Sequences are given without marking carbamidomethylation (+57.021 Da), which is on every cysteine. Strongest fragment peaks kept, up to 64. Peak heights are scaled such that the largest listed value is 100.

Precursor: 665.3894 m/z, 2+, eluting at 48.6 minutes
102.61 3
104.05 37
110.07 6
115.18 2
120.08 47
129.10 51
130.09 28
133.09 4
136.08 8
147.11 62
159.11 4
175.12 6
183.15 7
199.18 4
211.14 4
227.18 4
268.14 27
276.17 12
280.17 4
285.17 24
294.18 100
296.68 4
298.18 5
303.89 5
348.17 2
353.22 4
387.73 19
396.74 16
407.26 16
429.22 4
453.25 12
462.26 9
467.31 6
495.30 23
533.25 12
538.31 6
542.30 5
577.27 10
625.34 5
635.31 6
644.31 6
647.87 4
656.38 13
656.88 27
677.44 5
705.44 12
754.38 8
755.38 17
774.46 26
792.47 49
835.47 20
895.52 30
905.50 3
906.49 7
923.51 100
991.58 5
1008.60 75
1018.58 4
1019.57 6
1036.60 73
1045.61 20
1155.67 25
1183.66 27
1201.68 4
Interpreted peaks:
m/z 147.11: y1 +K
m/z 294.18: y2 +F
m/z 407.26: y3 +I
m/z 538.31: y4 +M
m/z 625.34: y5 +S
m/z 835.47: y7 +PL
m/z 1045.61: y9 +PI
m/z 285.17: b2 +QR
m/z 495.30: b4 +PI
m/z 296.68: b5(2+) +P
m/z 705.44: b6 +L
m/z 353.22: b6(2+)
m/z 792.47: b7 +S
m/z 396.74: b7(2+)
m/z 923.51: b8 +M
m/z 462.26: b8(2+)
m/z 1036.60: b9 +I
m/z 1183.66: b10 +F
m/z 129.10: y1-H2O
m/z 130.09: y1-NH3
m/z 276.17: y2-H2O
m/z 268.14: b2-NH3
m/z 774.46: b7-H2O
m/z 387.73: b7-H2O(2+)
m/z 905.50: b8-H2O
m/z 906.49: b8-NH3
m/z 453.25: b8-H2O(2+)
m/z 1018.58: b9-H2O
m/z 1019.57: b9-NH3
m/z 467.31: a4
m/z 677.44: a6
m/z 895.52: a8
m/z 1008.60: a9
m/z 1155.67: a10
m/z 656.38: precursor-H2O(2+)
m/z 656.88: precursor-NH3(2+)
m/z 183.15: internal PI-CO
m/z 211.14: internal PI
m/z 280.17: internal PLS-H2O
m/z 298.18: internal PLS
m/z 429.22: internal PLSM
m/z 542.30: internal PLSMI
m/z 104.05: immonium M
m/z 120.08: immonium F
Likeliest peptide: QRPIPLSMIFK (0.99)
Molecular formula: C62H104N16O14S
Monoisotopic mass: 1328.7639 Da
Mass error: +0.3 ppm
Explained intensity: 90%
Bond coverage: 8 of 10
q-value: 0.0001
Species: Homo sapiens
Neutral mass: 1328.764 Da

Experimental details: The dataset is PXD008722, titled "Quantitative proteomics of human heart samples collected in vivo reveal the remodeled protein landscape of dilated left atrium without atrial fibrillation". organism=Homo sapiens. The sample: material: right atrium biopsy; clinical group: mitral valve regurgitation; fraction: 7. Enzymatic digestion was performed using trypsin. Data were collected with HCD fragmentation on Q Exactive.